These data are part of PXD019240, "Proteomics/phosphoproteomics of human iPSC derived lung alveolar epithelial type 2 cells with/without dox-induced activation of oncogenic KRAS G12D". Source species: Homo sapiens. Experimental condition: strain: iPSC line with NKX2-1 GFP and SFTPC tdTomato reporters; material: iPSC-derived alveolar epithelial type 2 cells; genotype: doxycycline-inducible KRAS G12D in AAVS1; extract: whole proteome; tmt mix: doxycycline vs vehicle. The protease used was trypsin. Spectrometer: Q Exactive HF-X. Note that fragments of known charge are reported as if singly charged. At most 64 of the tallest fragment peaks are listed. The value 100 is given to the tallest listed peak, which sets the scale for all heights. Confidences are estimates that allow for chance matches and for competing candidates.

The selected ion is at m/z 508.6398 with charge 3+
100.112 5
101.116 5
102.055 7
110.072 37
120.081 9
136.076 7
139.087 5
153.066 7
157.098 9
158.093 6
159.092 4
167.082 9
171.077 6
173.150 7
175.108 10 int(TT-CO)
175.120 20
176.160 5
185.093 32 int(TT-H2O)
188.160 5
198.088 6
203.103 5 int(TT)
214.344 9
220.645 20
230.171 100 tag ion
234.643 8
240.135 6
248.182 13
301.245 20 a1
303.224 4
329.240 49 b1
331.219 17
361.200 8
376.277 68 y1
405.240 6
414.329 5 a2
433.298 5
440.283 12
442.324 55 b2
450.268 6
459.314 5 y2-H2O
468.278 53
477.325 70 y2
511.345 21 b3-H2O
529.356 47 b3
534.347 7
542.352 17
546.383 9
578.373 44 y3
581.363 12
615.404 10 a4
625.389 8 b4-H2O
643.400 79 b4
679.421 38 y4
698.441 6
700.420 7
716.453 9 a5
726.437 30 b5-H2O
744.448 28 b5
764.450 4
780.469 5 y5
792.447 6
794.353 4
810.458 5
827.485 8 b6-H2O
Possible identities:
1) (+229.16)-VLSNTTTTTK(+229.16), probability 0.99
Modifications: a TMT 6/10/11-plex tag on the N-terminus and a TMT 6/10/11-plex tag on K10 | Chemical formula: C60[13C]8H120N14[15N]2O22 | Monoisotopic mass: 1522.8972 Da | Precursor mass error: +0.2 ppm | Backbone bonds with an ion: 9 of 9 | Species: Homo sapiens | Residues whose order the peaks leave open: none